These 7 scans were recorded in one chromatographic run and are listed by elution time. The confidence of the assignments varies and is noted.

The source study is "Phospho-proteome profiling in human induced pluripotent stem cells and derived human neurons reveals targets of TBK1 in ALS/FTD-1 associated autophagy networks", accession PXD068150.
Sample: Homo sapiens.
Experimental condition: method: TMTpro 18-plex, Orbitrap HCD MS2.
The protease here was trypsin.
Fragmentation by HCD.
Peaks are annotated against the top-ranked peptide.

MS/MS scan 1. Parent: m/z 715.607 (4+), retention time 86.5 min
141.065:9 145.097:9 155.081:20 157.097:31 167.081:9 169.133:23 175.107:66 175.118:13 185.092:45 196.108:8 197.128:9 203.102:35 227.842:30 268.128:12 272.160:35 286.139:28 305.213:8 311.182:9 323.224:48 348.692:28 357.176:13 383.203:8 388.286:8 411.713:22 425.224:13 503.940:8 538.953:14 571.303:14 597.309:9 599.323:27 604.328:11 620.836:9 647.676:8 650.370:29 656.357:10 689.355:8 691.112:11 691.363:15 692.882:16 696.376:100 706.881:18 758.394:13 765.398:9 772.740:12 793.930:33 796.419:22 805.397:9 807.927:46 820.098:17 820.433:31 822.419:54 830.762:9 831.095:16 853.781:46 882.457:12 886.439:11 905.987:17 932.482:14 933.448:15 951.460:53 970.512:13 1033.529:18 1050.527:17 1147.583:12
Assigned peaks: 155.081 = PG internal, 157.097 = y2-H2O, 169.133 = VP-CO internal, 175.107 = y2, 185.092 = TT-H2O internal, 197.128 = VP internal, 203.102 = TT internal, 268.128 = VEG-H2O internal, 272.160 = y3, 286.139 = VEG internal, 305.213 = intact tag, 311.182 = RPG internal, 348.692 = y7^2, 383.203 = y8-H3PO4^2, 411.713 = y9-H3PO4^2, 425.224 = PGRN internal, 538.953 = b14^3, 571.303 = b15^3, 599.323 = y6, 604.328 = b16^3, 691.112 = p-H3PO4^4, 691.363 = p-H3PO4^4+i, 696.376 = y7, 758.394 = b13^2, 765.398 = y8-H3PO4, 807.927 = b14^2, 822.419 = y9-H3PO4, 905.987 = b16^2, 951.460 = y10-H3PO4, 970.512 = b17^2, 1033.529 = b19-H3PO4^2, 1050.527 = y11-H3PO4, 1147.583 = y12-H3PO4
Sequence: [TMTpro]-TTTAAGSSHSRPGVPVEGS[Phospho]PGRNPGV - 0.90

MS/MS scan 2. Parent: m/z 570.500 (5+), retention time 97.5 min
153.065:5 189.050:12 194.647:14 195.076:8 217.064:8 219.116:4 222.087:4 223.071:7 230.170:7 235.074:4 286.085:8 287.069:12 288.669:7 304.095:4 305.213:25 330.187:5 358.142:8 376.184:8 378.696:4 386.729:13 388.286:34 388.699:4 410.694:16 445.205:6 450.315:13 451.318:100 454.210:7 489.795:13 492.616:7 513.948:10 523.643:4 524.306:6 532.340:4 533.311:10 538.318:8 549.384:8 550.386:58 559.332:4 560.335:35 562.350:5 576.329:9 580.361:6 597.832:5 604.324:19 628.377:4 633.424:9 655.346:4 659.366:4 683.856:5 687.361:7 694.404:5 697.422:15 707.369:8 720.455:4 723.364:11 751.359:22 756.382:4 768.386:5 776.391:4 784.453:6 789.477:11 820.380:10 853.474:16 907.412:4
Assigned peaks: 305.213 = intact tag, 451.318 = y1, 489.795 = b4-H3PO4^2, 533.311 = b5-H3PO4^2, 562.350 = y2-H2O, 580.361 = y2, 597.832 = b6-H3PO4^2, 628.377 = y5^2, 655.346 = b7-H3PO4^2, 683.856 = b8-H3PO4^2, 694.404 = y3
Sequence: [TMTpro]-GK[TMTpro]S[Phospho]DSEDGEK[TMTpro]ENEK[TMTpro] - 0.90; or [TMTpro]-GK[TMTpro]SDS[Phospho]EDGEK[TMTpro]ENEK[TMTpro] - 0.10

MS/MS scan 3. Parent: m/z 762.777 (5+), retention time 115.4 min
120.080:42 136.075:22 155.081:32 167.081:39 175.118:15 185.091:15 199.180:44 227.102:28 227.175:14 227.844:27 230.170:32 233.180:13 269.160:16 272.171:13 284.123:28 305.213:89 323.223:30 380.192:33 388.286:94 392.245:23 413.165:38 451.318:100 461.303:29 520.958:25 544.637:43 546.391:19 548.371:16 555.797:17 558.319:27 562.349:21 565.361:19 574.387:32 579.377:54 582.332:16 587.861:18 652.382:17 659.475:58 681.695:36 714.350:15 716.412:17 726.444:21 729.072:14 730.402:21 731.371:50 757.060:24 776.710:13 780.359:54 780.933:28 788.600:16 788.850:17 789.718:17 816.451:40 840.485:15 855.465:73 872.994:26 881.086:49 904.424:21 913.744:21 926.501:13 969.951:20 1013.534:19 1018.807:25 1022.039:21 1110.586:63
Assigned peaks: 120.080 = Imm-F, 305.213 = intact tag, 392.245 = b5^3, 451.318 = y1, 520.958 = b8^3, 544.637 = b9^3, 562.349 = y2-NH3, 579.377 = y2, 582.332 = b10^3, 587.861 = b5^2, 652.382 = b6^2, 714.350 = b13^3, 716.412 = b7^2, 726.444 = y3, 780.933 = b8^2, 789.718 = b15^3, 816.451 = b9^2, 840.485 = y4, 872.994 = b10^2, 1022.039 = b13-H3PO4^2
Sequence: [TMTpro]-K[TMTpro]NSVHEQEAINS[Phospho]DPELSNC[Carbamidomethyl]ENFQK[TMTpro] - 0.85; or [TMTpro]-K[TMTpro]NSVHEQEAINSDPELS[Phospho]NC[Carbamidomethyl]ENFQK[TMTpro] - 0.10

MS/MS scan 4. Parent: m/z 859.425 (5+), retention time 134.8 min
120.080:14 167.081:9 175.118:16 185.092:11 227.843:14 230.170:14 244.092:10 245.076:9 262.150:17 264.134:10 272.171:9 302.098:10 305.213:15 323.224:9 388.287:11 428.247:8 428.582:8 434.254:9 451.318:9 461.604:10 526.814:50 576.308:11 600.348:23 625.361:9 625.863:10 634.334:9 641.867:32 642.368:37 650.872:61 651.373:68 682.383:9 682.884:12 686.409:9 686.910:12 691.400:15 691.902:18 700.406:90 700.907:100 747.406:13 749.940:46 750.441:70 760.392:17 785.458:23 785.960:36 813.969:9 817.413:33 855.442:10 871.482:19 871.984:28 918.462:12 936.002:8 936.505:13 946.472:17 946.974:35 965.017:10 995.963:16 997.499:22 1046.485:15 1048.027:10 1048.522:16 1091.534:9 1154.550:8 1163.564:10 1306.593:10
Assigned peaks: 120.080 = Imm-F, 167.081 = PS-H2O internal, 175.118 = y1, 185.092 = PS internal, 244.092 = EN internal, 245.076 = DE internal, 262.150 = y2, 302.098 = GDE internal, 305.213 = intact tag, 434.254 = b1, 526.814 = b4^2, 576.308 = y6, 600.348 = b5^2, 625.361 = y10^2, 625.863 = y10^2+i, 641.867 = b6-H2O^2, 642.368 = b6-H2O^2+i, 650.872 = b6^2, 651.373 = b6^2+i, 682.383 = y11^2, 682.884 = y11^2+i, 691.400 = b7-H2O^2, 691.902 = b7-H2O^2+i, 700.406 = b7^2, 700.907 = b7^2+i, 749.940 = b8^2, 750.441 = b8^2+i, 760.392 = y8, 785.458 = b9^2, 785.960 = b9^2+i, 813.969 = b10^2, 817.413 = y9, 871.482 = b11^2, 871.984 = b11^2+i, 936.002 = b12^2, 936.505 = b12^2+i, 946.472 = y17-H3PO4^2, 946.974 = y17-H3PO4^2+i
Sequence: [TMTpro]-EK[TMTpro]ADFTVVAGDEGSSTTGGS[Phospho]SEENK[TMTpro]GPSGSAVSR - 0.45; or [TMTpro]-EK[TMTpro]ADFTVVAGDEGSSTTGGSS[Phospho]EENK[TMTpro]GPSGSAVSR - 0.40; or [TMTpro]-EK[TMTpro]ADFTVVAGDEGSS[Phospho]TTGGSSEENK[TMTpro]GPSGSAVSR - 0.05

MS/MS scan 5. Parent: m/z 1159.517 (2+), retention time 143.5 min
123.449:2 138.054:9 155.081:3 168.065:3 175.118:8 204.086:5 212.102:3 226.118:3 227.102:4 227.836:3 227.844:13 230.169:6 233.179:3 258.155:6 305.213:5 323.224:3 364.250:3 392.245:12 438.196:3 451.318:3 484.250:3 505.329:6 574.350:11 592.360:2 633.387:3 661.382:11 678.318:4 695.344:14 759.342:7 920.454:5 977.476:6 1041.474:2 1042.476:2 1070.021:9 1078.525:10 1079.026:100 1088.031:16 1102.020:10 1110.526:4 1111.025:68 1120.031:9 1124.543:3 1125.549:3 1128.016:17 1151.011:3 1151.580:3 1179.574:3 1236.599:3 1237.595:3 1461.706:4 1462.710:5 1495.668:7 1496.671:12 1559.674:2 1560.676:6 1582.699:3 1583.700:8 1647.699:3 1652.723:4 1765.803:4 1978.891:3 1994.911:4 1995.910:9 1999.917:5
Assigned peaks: 175.118 = y1, 258.155 = y2-CH4SO, 305.213 = intact tag, 364.250 = a1, 392.245 = b1, 484.250 = y4-CH4SO, 505.329 = b2, 574.350 = b3-H2O, 592.360 = b3, 661.382 = b4-H3PO4, 695.344 = y7-CH4SO, 759.342 = y7, 920.454 = y9-CH4SO, 977.476 = y10-CH4SO, 1041.474 = y10, 1042.476 = y10+i, 1110.526 = p-H3PO4^2, 1124.543 = y11-CH4SO, 1125.549 = y11-CH4SO+i, 1179.574 = b8-H3PO4, 1236.599 = b9-H3PO4, 1237.595 = b9-H3PO4+i, 1461.706 = b11-H3PO4, 1462.710 = b11-H3PO4+i, 1495.668 = y14-CH4SO, 1496.671 = y14-CH4SO+i, 1559.674 = b11
Sequence: [TMTpro]-SLSS[Phospho]PNC[Carbamidomethyl]FGPQPGGPEM[Oxidation]R - 0.85

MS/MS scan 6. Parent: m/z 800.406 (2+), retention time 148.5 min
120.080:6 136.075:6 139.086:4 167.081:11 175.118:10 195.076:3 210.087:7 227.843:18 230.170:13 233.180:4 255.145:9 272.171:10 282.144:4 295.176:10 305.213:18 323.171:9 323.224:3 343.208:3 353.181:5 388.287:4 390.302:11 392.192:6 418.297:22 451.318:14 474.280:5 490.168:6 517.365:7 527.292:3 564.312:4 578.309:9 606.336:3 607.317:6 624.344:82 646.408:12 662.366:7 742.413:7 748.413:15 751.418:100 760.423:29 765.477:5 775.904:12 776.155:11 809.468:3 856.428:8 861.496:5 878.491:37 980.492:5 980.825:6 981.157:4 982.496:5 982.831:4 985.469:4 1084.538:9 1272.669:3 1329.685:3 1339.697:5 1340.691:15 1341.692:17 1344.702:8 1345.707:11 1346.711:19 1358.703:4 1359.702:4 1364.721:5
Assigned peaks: 136.075 = Imm-Y, 175.118 = y1, 255.145 = y2-NH3, 272.171 = y2, 282.144 = PPS internal, 305.213 = intact tag, 343.208 = y3, 353.181 = PPSA internal, 390.302 = a1, 418.297 = b1, 517.365 = b2, 527.292 = y5, 606.336 = y6-H2O, 607.317 = y6-NH3, 624.344 = y6, 646.408 = b3, 751.418 = p-H3PO4^2, 809.468 = b4, 856.428 = y8-H3PO4, 878.491 = b5-H3PO4, 985.469 = y9-H3PO4, 1084.538 = y10-H3PO4
Sequence: [TMTpro]-IVEYS[Phospho]PPSAPR - 0.99

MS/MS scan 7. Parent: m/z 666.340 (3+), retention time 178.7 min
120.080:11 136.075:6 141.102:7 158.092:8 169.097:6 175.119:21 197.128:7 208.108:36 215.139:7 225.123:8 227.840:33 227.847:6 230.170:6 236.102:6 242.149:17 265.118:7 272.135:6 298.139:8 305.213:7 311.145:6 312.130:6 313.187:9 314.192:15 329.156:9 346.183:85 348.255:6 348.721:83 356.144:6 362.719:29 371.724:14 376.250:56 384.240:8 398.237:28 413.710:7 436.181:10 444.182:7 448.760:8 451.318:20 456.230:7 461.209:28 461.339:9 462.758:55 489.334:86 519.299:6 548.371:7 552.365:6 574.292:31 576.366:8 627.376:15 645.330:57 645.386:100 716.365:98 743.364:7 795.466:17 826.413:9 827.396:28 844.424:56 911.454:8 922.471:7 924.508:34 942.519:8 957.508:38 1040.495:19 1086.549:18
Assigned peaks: 141.102 = PA-CO internal, 158.092 = y1-NH3, 169.097 = PA internal, 175.119 = y1, 242.149 = LQ internal, 272.135 = y2-NH3, 298.139 = PAE internal, 305.213 = intact tag, 313.187 = LQA internal, 329.156 = y3-NH3, 346.183 = y3, 348.255 = a1, 376.250 = b1, 413.710 = y8-H2O^2, 444.182 = y4-NH3, 461.209 = y4, 461.339 = a2, 489.334 = b2, 548.371 = a3, 574.292 = y5, 576.366 = b3, 645.330 = y6, 645.386 = b4-H3PO4, 716.365 = y7, 743.364 = b4, 826.413 = y8-H2O, 827.396 = y8-NH3, 844.424 = y8, 911.454 = b6, 942.519 = b7-H3PO4, 957.508 = y9, 1040.495 = b7, 1086.549 = y10
Sequence: [TMTpro]-ALSS[Phospho]PAELQAAIDGNR - 0.98